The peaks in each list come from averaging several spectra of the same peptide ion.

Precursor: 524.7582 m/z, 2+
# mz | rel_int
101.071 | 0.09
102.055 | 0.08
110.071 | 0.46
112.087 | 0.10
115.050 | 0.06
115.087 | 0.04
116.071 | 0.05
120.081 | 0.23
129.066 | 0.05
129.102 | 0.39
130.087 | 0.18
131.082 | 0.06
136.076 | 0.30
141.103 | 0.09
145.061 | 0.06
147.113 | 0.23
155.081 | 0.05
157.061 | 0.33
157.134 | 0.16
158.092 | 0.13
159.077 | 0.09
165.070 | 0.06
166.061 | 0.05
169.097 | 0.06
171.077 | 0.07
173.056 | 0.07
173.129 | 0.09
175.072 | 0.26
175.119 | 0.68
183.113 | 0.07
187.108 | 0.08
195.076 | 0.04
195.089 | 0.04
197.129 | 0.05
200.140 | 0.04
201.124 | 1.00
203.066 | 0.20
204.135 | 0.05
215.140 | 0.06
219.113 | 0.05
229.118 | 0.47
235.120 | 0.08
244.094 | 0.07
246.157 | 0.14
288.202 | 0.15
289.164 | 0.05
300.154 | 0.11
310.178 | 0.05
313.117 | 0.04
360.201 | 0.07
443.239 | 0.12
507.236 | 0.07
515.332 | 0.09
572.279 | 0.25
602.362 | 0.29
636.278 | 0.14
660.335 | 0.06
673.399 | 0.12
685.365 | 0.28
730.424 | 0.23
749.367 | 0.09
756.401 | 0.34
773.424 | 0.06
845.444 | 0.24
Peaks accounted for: 175.119 [y1 +R], 289.164 [y2 +N], 360.201 [y3 +A], 507.236 [y4 +M(ox)], 636.278 [y5 +E], 749.367 [y6 +L], 229.118 [b2 +DL], 300.154 [b3 +A], 158.092 [y1-NH3], 443.239 [y4-CH4SO], 572.279 [y5-CH4SO], 685.365 [y6-CH4SO], 756.401 [y7-CH4SO], 201.124 [a2], 102.055 [Imm-E], 112.087 [Imm-R-NH3]
ID: DLALEM(ox)ANR
Posterior probability: 99%
Close rivals: nothing close
PTMs: oxidation on M6; Explained intensity: 40%; Protein's organism: Escherichia coli; Order taken from the database: D1-L2

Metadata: The analysed material came from Escherichia coli. Fragmentation | HCD.